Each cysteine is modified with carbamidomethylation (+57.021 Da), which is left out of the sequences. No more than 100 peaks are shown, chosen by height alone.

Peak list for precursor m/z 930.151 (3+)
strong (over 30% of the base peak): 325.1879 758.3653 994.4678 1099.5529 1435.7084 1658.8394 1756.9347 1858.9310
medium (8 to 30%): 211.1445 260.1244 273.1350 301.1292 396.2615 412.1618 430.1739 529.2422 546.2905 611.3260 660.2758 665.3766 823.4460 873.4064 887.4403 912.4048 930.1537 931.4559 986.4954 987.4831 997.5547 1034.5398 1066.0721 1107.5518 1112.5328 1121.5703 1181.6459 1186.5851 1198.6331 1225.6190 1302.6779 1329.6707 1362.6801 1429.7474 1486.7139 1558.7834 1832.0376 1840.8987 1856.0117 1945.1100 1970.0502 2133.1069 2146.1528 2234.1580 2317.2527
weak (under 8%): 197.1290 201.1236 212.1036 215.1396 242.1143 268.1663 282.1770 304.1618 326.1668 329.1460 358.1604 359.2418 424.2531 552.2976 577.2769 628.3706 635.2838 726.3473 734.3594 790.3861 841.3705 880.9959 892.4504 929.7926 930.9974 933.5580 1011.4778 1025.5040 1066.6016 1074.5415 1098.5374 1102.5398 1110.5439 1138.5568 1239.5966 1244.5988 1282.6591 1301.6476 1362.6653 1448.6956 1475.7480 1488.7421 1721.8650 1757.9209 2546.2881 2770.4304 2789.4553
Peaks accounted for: 359.2418: y3, 611.3260: y5, 726.3473: y6, 1025.5040: y9, 1112.5328: y10, 1225.6190: y11, 1362.6801: y12, 1475.7480: y13, 1756.9347: y16, 1856.0117: y17, 1970.0502: y18, 2133.1069: y19, 2234.1580: y20, 2546.2881: y24, 892.4504: y25 3+, 1329.6707: y25-NH3 2+, 215.1396: a2, 930.1537: prec 3+
Candidate: LEGPSATYNVPLALHLSGELDHDALR (prob. 99%)
Elemental formula: C123H194N34O40
Theoretical neutral mass: 2787.4192 Da
Backbone bonds with an ion: 15 of 25
Protein's organism: Streptomyces rimosus
Order not fixed by the main ion series: G3-A6, P11-A13, G18-L20, H22-D23, A24-R26

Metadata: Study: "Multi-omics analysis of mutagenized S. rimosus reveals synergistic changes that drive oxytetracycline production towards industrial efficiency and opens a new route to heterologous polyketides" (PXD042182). Taxonomy: Streptomyces rimosus subsp. rimosus. Recorded for this sample: material: cells. The peptides come from proteins digested with trypsin. Spectra from Q Exactive HF. Fragment m/z values are singly charged equivalents where a charge could be assigned, and as recorded otherwise.